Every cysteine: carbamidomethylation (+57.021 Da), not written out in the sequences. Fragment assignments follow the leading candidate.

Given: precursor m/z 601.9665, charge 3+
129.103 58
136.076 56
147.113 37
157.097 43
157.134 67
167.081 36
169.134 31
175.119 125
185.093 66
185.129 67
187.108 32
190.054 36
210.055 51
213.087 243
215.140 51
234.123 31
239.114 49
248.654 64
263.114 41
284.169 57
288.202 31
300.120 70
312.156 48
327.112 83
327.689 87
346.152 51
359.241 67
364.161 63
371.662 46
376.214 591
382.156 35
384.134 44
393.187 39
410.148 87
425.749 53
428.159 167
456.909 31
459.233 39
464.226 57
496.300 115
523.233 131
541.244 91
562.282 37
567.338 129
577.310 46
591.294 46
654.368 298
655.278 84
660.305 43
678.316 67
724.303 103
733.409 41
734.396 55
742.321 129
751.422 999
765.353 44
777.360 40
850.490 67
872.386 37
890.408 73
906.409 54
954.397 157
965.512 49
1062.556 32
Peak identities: 175.119: y1; 288.202: y2; 359.241: y3; 496.300: y4; 248.654: y4^2+; 567.338: y5; 284.169: y5^2+; 654.368: y6; 327.689: y6^2+; 751.422: y7; 376.214: y7^2+; 850.490: y8; 425.749: y8^2+; 965.512: y9; 1062.556: y10; 190.054: b1; 327.112: b2; 428.159: b3; 541.244: b4; 655.278: b5; 742.321: b6; 371.662: b6^2+; 954.397: b8; 733.409: y7-18; 734.396: y7-17; 263.114: b2-64; 364.161: b3-64; 410.148: b3-18; 523.233: b4-18; 678.316: b6-64; 724.303: b6-18; 157.097: internal SP-28; 157.134: internal AI-28; 167.081: internal SP-18; 185.093: internal SP; 185.129: internal AI; 213.087: internal PD; 215.140: internal TI; 239.114: internal HT; 300.120: internal SPD; 312.156: internal PDV; 393.187: internal PSAH; 464.226: internal PSAHA; 577.310: internal PSAHAI
Top candidate: (+42.01)-M(+15.99)HTINSPDVPSAHAIR, 99%
Molecular formula: C76H122N24O25S
Precursor error: +2.4 ppm
Share of listed intensity explained: 85%
Observed mass: 1802.878 Da
Order taken from the database: none

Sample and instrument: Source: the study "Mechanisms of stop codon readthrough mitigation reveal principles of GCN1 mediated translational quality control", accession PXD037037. Organisms in this study: Caenorhabditis elegans and Homo sapiens. enzyme=trypsin. The measurements used Q Exactive HF as the mass spectrometer and HCD for fragmentation.